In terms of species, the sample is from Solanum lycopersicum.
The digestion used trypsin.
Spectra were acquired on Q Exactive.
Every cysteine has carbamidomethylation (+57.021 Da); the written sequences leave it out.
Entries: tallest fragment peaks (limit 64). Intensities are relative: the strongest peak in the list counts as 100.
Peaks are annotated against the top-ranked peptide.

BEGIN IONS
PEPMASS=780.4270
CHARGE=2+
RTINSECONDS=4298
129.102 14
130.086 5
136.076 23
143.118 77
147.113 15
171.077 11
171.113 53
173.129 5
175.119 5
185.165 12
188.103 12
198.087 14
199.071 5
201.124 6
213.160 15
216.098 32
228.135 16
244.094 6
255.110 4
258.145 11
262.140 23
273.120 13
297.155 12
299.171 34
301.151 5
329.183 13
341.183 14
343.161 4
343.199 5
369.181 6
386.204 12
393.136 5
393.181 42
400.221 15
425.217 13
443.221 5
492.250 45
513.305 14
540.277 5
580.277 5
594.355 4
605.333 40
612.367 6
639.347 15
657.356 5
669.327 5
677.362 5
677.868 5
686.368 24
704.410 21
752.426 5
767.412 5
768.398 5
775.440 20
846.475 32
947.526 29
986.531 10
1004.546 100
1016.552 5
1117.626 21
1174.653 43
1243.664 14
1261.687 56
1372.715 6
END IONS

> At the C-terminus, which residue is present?
Lysine, K.

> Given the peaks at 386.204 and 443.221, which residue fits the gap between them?
The residue matching the gap of 57.017 is glycine (G), residue mass 57.021.

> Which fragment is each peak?
147.113 y1 +K, 262.140 y2 +D, 393.181 y3 +M, 492.250 y4 +V, 605.333 y5 +I, 775.440 y7 +AV, 846.475 y8 +A, 947.526 y9 +T, 1004.546 y10 +G, 1117.626 y11 +L, 1174.653 y12 +G, 1261.687 y13 +S, 171.113 b2 +AV, 299.171 b3 +Q, 386.204 b4 +S, 443.221 b5 +G, 129.102 y1-18, 130.086 y1-17, 986.531 y10-18, 1243.664 y13-18, 1372.715 y14-17, 686.368 y14-18^2+, 369.181 b4-17, 425.217 b5-18, 767.412 b9-18, 143.118 a2, 185.165 internal-VI-28, 188.103 internal-QS-28, 198.087 internal-QS-18, 213.160 internal-VI, 216.098 internal-QS, 228.135 internal-VQ, 255.110 internal-QSG-18, 258.145 internal-SGL, 273.120 internal-QSG, 301.151 internal-GTAA, 329.183 internal-GLGT, 343.199 internal-LGTA

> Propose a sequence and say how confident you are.
AVQSGLGTAAVIVMDK
Confidence in the match: almost certain, 99%

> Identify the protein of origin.
NADH dehydrogenase [ubiquinone] flavoprotein 1, mitochondrial (LOC101268050, A0A3Q7F8L3), residues 409 to 424.

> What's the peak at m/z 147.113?
The signal at m/z 147.113 is annotated y1: the last residue (K), charge 1+.

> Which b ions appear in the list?
b2, b3, b4 and b5.

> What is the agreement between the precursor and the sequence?
The m/z should be 780.4267 in theory, so the error is +0.4 ppm.